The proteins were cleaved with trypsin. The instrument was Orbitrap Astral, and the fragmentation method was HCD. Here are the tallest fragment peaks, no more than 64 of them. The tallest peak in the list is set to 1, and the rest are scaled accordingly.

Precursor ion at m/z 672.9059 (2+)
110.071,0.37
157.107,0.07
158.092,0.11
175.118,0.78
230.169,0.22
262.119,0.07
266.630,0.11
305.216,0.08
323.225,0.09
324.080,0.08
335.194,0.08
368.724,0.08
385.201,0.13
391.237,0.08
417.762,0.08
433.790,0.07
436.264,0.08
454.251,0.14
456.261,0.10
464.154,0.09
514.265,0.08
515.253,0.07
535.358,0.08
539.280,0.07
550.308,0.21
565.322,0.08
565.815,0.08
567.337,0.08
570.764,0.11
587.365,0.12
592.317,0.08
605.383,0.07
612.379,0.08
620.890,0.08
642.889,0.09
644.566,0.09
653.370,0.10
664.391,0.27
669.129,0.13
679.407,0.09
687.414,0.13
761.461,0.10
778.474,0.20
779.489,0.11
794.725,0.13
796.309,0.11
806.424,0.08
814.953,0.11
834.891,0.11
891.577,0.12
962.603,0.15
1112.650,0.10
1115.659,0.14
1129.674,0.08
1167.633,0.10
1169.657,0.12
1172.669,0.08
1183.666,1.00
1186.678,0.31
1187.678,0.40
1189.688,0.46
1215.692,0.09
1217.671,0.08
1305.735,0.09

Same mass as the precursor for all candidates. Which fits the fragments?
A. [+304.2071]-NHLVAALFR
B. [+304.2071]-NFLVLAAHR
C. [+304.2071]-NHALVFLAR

B: [+304.2071]-NFLVLAAHR.

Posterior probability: 99%
Identified fragments: 110.071 imm H, 157.107 y1-H2O, 158.092 y1-NH3, 175.118 y1, 305.216 whole tag, 454.251 y4, 550.308 y5-NH3, 567.337 y5, 664.391 precursor-NH3²⁺, 679.407 b3, 761.461 b4-NH3, 778.474 b4, 779.489 y7, 891.577 b5, 962.603 b6